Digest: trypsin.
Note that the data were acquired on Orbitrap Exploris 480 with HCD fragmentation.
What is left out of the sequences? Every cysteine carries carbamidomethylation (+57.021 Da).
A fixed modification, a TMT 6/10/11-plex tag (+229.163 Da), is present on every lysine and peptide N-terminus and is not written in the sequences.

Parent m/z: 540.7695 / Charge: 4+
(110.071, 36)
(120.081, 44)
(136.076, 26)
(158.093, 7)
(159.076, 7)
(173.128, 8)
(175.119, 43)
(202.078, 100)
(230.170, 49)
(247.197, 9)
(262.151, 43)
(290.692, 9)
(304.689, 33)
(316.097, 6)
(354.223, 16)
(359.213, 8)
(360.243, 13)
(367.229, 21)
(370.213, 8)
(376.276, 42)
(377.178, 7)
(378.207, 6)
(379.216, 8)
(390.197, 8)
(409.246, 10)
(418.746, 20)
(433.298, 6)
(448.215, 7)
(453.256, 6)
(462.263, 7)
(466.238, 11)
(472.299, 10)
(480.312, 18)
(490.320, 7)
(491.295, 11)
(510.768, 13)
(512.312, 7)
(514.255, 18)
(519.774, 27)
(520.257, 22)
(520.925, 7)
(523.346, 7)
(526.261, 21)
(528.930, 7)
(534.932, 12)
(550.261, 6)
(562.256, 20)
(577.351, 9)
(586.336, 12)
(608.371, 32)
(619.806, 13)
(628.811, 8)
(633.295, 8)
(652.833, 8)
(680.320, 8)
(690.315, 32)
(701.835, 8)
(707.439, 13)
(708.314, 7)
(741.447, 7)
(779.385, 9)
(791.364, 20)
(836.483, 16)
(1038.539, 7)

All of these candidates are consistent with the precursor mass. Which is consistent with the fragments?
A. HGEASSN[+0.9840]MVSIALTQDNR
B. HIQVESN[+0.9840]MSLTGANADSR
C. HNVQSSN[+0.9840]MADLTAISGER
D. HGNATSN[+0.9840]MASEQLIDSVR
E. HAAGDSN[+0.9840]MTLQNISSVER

HIQVESN[+0.9840]MSLTGANADSR (B). The number of matched b and y ions is 3 for A, 20 for B, 3 for C, 2 for D and 2 for E.

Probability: 99%
Peak assignments: 175.119 y1, 262.151 y2, 377.178 y3, 448.215 y4, 562.256 y5, 633.295 y6, 690.315 y7, 791.364 y8, 367.229 b1, 480.312 b2, 608.371 b3, 304.689 b3++, 707.439 b4, 354.223 b4++, 836.483 b5, 418.746 b5++, 462.263 b6++, 1038.539 b7, 519.774 b7++, 628.811 b9++, 158.093 y1-NH3, 453.256 b6-H2O++, 510.768 b7-H2O++, 619.806 b9-H2O++, 159.076 internal-TG, 110.071 imm. H, 230.170 intact tag